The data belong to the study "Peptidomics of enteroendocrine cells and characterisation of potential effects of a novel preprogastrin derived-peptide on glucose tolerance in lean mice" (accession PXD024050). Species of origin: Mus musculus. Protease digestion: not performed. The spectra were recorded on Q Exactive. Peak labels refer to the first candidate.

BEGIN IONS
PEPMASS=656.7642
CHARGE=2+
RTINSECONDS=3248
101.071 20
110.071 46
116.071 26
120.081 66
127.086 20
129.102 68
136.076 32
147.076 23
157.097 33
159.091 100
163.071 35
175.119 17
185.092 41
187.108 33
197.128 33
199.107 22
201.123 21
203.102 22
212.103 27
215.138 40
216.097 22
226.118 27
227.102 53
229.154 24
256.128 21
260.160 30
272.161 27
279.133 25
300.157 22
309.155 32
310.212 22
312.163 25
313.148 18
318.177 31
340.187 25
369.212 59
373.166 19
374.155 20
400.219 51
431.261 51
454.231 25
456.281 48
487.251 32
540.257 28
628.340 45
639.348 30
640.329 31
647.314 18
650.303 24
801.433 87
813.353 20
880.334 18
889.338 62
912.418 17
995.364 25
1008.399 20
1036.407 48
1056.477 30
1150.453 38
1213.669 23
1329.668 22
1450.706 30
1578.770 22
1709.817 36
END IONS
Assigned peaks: Imm-W (159.09); Imm-F (120.08); b8+ (889.34); b9+ (1036.41); b10+ (1150.45); y2+ (163.07); y9-NH3+ (995.36); y8-NH3+ (880.33)
Putative peptide: GGWDSRDDFNSG
Chance of being right: 0.90
Calculated mass: 1311.5116 Da | Precursor error: +1.7 ppm | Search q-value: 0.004 | Protein's organism: Mus musculus | Order taken from the database: G1-D8, S11-G12